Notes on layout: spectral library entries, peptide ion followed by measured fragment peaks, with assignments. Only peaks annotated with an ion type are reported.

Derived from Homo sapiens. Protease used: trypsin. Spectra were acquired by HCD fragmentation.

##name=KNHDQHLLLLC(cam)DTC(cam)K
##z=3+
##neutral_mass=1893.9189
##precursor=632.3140
	147.113   0.169 <y1+>
	307.144   0.243 <y2+>
	372.164   0.148 <b6-NH3++>
	380.678   0.349 <b6++>
	408.190   0.339 <y3+>
	428.707   0.253 <b7-NH3++>
	437.220   0.639 <b7++>
	485.253   0.139 <b8-NH3++>
	493.763   0.509 <b8++>
	495.232   0.194 <b4+>
	523.220   0.159 <y4+>
	550.306   0.184 <b9++>
	683.249   0.653 <y5+>
	760.346   0.239 <b6+>
	796.331   0.755 <y6+>
	873.436   0.141 <b7+>
	883.927   0.124 <y14++>
	909.417   0.915 <y7+>
	1022.500   1.000 <y8+>
	1135.585   0.265 <y9+>
$$$$
Confidence in the match: confident, 99%